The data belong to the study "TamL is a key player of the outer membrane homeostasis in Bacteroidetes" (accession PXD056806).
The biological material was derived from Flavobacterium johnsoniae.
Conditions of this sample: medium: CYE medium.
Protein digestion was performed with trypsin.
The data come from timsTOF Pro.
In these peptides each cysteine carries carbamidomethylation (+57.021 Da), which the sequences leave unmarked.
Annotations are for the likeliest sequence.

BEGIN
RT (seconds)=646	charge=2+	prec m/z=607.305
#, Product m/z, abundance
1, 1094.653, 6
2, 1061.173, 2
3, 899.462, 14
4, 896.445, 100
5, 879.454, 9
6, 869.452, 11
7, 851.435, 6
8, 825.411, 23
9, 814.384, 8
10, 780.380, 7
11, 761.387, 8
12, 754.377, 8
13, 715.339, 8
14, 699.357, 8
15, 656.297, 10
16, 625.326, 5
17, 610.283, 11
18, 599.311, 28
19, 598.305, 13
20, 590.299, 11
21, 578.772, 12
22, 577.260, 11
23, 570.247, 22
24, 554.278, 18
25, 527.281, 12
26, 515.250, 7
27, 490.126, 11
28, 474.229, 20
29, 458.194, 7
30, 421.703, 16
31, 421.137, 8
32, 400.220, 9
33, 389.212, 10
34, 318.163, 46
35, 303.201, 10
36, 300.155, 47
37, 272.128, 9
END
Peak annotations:
* 318.16 = y3+ +PTT
* 814.38 = y9+
* 272.13 = b3+ +AAE
* 400.22 = b4+ +K
* 754.38 = b8+
* 825.41 = b9+ +A
* 896.45 = b10+ +A
* 300.16 = y3-H2O+
* 598.31 = precursor-H2O++
Candidates, best first: {"AAEKPAEGAAPTT": "favoured"}